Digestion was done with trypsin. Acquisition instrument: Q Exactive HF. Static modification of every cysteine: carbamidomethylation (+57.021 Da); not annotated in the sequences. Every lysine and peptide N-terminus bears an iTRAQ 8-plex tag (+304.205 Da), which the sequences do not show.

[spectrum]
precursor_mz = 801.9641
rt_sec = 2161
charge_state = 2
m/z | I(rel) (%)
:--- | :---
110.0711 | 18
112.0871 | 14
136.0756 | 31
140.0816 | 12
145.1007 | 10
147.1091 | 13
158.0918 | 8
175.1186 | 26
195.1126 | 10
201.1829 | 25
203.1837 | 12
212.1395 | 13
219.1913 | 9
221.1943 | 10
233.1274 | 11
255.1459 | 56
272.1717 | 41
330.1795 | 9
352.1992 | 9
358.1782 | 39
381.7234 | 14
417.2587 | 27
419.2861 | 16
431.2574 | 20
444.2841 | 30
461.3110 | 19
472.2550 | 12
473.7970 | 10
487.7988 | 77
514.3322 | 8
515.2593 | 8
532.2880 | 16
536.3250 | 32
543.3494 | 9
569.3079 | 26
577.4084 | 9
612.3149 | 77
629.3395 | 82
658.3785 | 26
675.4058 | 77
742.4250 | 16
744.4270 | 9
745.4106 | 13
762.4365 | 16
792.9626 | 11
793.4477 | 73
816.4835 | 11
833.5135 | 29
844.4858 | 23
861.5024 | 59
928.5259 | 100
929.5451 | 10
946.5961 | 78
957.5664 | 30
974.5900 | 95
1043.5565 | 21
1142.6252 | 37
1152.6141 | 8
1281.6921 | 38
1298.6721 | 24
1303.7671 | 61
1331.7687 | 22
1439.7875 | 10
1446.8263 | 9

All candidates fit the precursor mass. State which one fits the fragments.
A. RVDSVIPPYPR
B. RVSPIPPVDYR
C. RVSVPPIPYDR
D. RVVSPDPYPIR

Choice A, RVDSVIPPYPR. Matches among the b and y ions: 17 for A, 4 for B, 4 for C and 5 for D.

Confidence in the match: near certain, 99%
Fragment ions: 112.0871: imm. R-NH3 | 136.0756: imm. Y | 158.0918: y1-NH3 | 175.1186: y1 | 195.1126: internal-PP | 255.1459: y2-NH3 | 272.1717: y2 | 358.1782: internal-PPY | 431.2574: b5^2 | 461.3110: b1 | 487.7988: b6^2 | 515.2593: y4-NH3 | 532.2880: y4 | 536.3250: b7^2 | 543.3494: b2-NH3 | 612.3149: y5-NH3 | 629.3395: y5 | 658.3785: b3-NH3 | 675.4058: b3 | 742.4250: y6 | 744.4270: b4-H2O | 745.4106: b4-NH3 | 762.4365: b4 | 792.9626: precursor-H2O^2 | 793.4477: precursor-NH3^2 | 833.5135: a5 | 844.4858: b5-NH3 | 861.5024: b5 | 928.5259: y8 | 946.5961: a6 | 957.5664: b6-NH3 | 974.5900: b6 | 1043.5565: y9 | 1142.6252: y10 | 1303.7671: a9 | 1331.7687: b9